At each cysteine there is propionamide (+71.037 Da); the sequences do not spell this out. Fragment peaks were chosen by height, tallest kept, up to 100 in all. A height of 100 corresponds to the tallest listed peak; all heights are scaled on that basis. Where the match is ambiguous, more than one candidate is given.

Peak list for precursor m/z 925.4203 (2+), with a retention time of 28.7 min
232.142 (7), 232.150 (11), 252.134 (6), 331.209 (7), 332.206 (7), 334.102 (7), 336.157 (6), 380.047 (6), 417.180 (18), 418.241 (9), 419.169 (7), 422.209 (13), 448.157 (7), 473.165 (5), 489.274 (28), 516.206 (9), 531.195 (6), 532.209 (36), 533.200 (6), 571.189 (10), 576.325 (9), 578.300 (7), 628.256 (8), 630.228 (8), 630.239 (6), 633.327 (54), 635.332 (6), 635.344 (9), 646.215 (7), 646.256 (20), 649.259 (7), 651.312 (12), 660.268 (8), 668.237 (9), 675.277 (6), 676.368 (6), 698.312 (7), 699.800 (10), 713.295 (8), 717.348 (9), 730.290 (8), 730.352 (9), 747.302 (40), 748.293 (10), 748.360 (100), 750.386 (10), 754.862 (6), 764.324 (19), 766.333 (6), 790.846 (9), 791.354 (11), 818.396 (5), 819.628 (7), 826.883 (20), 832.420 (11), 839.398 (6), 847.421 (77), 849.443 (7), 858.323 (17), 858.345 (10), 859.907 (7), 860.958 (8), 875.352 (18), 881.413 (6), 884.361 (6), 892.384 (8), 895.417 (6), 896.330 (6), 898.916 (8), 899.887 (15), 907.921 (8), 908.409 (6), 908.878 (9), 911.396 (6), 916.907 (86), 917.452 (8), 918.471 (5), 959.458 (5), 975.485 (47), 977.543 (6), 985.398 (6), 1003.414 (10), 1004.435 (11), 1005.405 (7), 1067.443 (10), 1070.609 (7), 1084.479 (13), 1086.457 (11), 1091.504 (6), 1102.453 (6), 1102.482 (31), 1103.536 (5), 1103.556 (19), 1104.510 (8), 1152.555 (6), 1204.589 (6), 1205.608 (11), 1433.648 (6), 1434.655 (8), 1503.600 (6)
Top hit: (fo)-VSAMDNTQQVDGSASVGR (90%)
Mods: formylation on the N-terminus; Monoisotopic mass: 1848.8272 Da; Precursor mass error: -0.6 ppm; Matched intensity: 53%; Bond coverage: 12 of 17; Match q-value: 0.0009; Source protein: Band 4.1-like protein 1 (EPB41L1, Q9H4G0); Location: 721-738; Protein's organism: Homo sapiens; Residues the ladder does not order: V1-M4, G12-S13, G17-R18
Fragment annotation:
232.142: y2
331.209: y3
417.180: b4
418.241: y4
489.274: y5
532.209: b5
633.327: y7
646.256: b6
651.312: y13-NH3^2+
717.348: y14^2+
730.352: y8-H2O
747.302: b7
748.360: y8
847.421: y9
858.323: b8-NH3
875.352: b8
916.907: parent-NH3^2+
975.485: y10
985.398: b9-H2O
1003.414: b9
1084.479: b10-H2O
1102.482: b10
1103.536: y11
1204.589: y12
1433.648: y14
1434.655: y14 13C

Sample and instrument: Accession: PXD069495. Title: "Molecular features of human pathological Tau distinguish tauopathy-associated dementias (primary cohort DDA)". organism=Homo sapiens. Recorded for this sample: material: cerebral cortex; clinical group: chronic traumatic encephalopathy; extract: sarkosyl-insoluble fraction. Enzymatic digestion was performed using trypsin. Instrument of acquisition: timsTOF Pro.